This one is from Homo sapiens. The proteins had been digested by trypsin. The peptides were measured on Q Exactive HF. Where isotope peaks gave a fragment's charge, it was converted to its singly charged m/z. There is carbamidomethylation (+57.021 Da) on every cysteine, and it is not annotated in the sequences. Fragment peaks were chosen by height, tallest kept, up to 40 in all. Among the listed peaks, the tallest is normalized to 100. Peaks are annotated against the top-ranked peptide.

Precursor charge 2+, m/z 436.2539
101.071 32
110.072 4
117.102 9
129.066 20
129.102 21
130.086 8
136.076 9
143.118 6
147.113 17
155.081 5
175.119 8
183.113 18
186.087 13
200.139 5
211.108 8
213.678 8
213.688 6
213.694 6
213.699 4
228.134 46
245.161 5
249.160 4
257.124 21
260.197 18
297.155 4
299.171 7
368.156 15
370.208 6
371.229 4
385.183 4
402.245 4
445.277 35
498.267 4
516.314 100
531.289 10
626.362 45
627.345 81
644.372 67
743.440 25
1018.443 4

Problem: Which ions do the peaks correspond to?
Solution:
y5	516.314
y6-NH3	627.345
y6	644.372
b3	228.134
y4	445.277
a2	101.071
y7	743.440
int. QAG	257.124
y1-H2O	129.102
b2	129.066
y2	260.197
y1	147.113
int. GQ	186.087
y1-NH3	130.086
int. AVQ	299.171
int. AVQA	370.208
a3	200.139
int. QAGQ	385.183
y3-NH3	371.229

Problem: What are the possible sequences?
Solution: GAVQAGQLK (0.99)

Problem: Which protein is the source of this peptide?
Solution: Plectin (PLEC, Q15149), residues 485 to 493.